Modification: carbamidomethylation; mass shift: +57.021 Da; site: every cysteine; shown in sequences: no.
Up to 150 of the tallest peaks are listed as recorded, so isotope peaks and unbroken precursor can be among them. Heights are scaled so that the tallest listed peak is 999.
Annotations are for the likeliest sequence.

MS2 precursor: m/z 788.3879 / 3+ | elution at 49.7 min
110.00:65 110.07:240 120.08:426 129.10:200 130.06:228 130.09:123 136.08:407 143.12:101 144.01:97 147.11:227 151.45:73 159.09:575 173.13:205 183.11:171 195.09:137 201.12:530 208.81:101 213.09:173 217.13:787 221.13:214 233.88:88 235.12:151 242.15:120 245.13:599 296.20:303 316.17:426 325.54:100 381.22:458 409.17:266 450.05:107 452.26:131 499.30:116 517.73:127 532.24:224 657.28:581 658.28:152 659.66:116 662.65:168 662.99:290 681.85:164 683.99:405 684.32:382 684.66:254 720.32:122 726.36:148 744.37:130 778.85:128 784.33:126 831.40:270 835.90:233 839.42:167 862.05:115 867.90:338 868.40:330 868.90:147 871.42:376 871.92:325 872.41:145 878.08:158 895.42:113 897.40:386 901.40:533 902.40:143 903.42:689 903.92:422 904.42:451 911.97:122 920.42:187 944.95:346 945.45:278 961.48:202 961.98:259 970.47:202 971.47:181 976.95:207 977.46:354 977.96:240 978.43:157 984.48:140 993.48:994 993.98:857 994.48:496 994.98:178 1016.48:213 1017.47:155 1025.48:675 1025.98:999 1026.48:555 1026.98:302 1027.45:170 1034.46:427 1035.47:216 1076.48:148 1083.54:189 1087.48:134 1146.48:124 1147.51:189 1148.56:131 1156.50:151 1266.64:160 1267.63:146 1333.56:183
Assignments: 147.11 is y1 +K, 409.17 is y3 +M(+15.99)D, 897.40 is y7, 1034.46 is y8 +H, 517.73 is y8^2, 867.90 is y14^2, 903.42 is y15^2 +A, 976.95 is y16^2 +F, 1025.48 is y17^2 +P, 683.99 is y17^3, 201.12 is b2 +IS, 129.10 is y1-H2O, 130.09 is y1-NH3, 720.32 is y6-CH4SO, 970.47 is y8-CH4SO, 1083.54 is y9-CH4SO, 835.90 is y14-CH4SO^2, 871.42 is y15-CH4SO^2, 944.95 is y16-CH4SO^2, 993.48 is y17-CH4SO^2, 183.11 is b2-H2O, 296.20 is b3-H2O, 173.13 is a2, 316.17 is int. PFA, 532.24 is int. PFASE, 110.07 is imm. H, 120.08 is imm. F, 684.32 is y17^3+i, 684.66 is y17^3+2i, 868.40 is y14^2+i, 868.90 is y14^2+2i, 871.92 is y15-CH4SO^2+i, 903.92 is y15^2+i, 904.42 is y15^2+2i, 945.45 is y16-CH4SO^2+i, 971.47 is y8-CH4SO+i, 977.46 is y16^2+i, 977.96 is y16^2+2i, 993.98 is y17-CH4SO^2+i, 994.48 is y17-CH4SO^2+2i, 994.98 is y17-CH4SO^2+3i, 1025.98 is y17^2+i, 1026.48 is y17^2+2i, 1026.98 is y17^2+3i, 1035.47 is y8+i
Proposed peptides:
1. ISIPFASEEELLHIM(+15.99)EVM(+15.99)DK (high, 99%)
Formula: C104H167N23O35S2; Theoretical neutral mass: 2362.1436 Da; Intensity explained: 58%; Measured neutral mass: 2362.142 Da; Stretches of unproven order: I1-S2, S7-L12, I14-V17, M18-D19
Likely co-fragmented peptide: HGFWEPFWSVNM(+15.99)SEYAPHK (3+), giving 195.09 is b2, 381.22 is y3, 452.26 is y4, 657.28 is b5, 744.37 is y6, 831.40 is y7, 901.40 is b7, 978.43 is y8, 1087.48 is b8

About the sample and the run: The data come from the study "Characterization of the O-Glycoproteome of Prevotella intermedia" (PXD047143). Source species: Prevotella intermedia ATCC 25611 = DSM 20706. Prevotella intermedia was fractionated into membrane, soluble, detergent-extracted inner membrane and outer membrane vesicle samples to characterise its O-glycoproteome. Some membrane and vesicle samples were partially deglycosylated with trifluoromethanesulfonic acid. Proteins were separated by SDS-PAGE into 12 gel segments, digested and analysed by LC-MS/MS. The sample: strain: ATCC 25611. Enzymatic digestion was performed using trypsin. The peptides were measured on Orbitrap Fusion Lumos.